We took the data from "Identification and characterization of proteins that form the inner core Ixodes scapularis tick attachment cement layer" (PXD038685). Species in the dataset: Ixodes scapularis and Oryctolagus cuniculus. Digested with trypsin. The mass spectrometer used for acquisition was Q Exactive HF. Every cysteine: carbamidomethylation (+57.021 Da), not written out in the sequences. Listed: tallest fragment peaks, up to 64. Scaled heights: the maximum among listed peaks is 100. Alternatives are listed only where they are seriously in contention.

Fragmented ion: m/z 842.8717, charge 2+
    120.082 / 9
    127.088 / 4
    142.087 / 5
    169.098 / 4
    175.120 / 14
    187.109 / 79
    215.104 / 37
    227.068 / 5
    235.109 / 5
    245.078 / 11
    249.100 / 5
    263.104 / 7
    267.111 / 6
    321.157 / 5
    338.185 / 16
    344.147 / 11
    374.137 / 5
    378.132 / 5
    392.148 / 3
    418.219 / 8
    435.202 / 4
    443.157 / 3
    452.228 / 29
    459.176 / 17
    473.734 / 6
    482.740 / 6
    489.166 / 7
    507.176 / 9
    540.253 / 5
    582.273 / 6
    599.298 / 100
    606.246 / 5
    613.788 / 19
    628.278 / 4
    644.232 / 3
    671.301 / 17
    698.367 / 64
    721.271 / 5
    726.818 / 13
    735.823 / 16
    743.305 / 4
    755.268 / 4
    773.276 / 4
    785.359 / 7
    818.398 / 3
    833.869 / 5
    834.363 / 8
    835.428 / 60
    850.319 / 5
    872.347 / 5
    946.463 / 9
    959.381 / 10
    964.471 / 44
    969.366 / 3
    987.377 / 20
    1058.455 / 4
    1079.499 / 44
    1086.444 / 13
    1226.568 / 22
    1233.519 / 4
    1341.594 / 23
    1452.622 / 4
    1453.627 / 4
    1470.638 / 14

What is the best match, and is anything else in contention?
DVEDFDEHVFNYR
Posterior probability: 99%
Close rivals: none in contention

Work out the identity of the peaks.
175.120 [y1], 338.185 [y2], 452.228 [y3], 599.298 [y4], 698.367 [y5], 835.428 [y6], 418.219 [y6²⁺], 964.471 [y7], 482.740 [y7²⁺], 1079.499 [y8], 540.253 [y8²⁺], 1226.568 [y9], 613.788 [y9²⁺], 1341.594 [y10], 671.301 [y10²⁺], 1470.638 [y11], 735.823 [y11²⁺], 785.359 [y12²⁺], 215.104 [b2], 344.147 [b3], 459.176 [b4], 606.246 [b5], 721.271 [b6], 850.319 [b7], 987.377 [b8], 1086.444 [b9], 1233.519 [b10], 321.157 [y2-NH3], 435.202 [y3-NH3], 582.273 [y4-NH3], 818.398 [y6-NH3], 946.463 [y7-H2O], 473.734 [y7-H2O²⁺], 1452.622 [y11-H2O], 726.818 [y11-H2O²⁺], 969.366 [b8-H2O], 187.109 [a2], 959.381 [a8], 1058.455 [a9], 833.869 [parent-H2O²⁺], 834.363 [parent-NH3²⁺], 227.068 [int(ED-H2O)], 235.109 [int(DF-CO)], 245.078 [int(ED)], 249.100 [int(EH-H2O)], 263.104 [int(DF)], 267.111 [int(EH)], 374.137 [int(EDF-H2O)], 378.132 [int(DFD)], 392.148 [int(EDF)], 507.176 [int(EDFD)], 120.082 [imm. F], 1453.627 [y11-H2O+i]

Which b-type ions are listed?
b2, b3, b4, b5, b6, b7, b8, b9 and b10.

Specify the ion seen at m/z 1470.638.
It is y11 at m/z 1470.638: the last 11 residues (EDFDEHVFNYR), charge 1+.